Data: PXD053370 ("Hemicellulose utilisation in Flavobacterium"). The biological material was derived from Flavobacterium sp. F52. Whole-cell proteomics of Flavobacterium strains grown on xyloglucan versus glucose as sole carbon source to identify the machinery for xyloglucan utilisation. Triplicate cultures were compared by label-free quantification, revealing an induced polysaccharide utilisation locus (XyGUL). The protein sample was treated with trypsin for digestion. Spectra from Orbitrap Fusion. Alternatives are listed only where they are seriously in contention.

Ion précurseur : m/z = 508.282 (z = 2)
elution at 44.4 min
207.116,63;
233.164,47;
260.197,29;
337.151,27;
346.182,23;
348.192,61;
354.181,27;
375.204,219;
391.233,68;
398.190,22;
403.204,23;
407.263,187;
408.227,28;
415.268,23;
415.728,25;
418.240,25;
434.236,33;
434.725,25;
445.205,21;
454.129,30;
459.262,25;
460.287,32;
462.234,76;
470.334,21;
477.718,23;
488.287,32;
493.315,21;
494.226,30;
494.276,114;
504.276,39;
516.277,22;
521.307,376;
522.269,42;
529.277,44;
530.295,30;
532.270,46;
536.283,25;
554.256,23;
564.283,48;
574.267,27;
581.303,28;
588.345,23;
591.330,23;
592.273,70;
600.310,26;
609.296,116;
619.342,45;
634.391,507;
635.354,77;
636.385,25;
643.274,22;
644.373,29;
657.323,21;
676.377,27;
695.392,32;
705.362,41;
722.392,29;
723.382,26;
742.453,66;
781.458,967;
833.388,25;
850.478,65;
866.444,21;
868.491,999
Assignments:
ion	m/z
y2	260.197
SFL internal	348.192
a3	354.181
FLN internal	375.204
y6^2	391.233
y3	407.263
SFLN internal	462.234
LNFL internal	488.287
y4-NH3	504.276
y4	521.307
FLNF internal	522.269
a5	581.303
b5-NH3	592.273
b5	609.296
y5	634.391
y6	781.458
y7-H2O	850.478
y7	868.491
Peptide call: FSFLNFLK, 99%
Molecular formula: C52H74N10O11
Calculated monoisotopic mass: 1014.5539 Da
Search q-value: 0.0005
Precursor neutral mass: 1014.549 Da
Residues the ladder does not order: L7-K8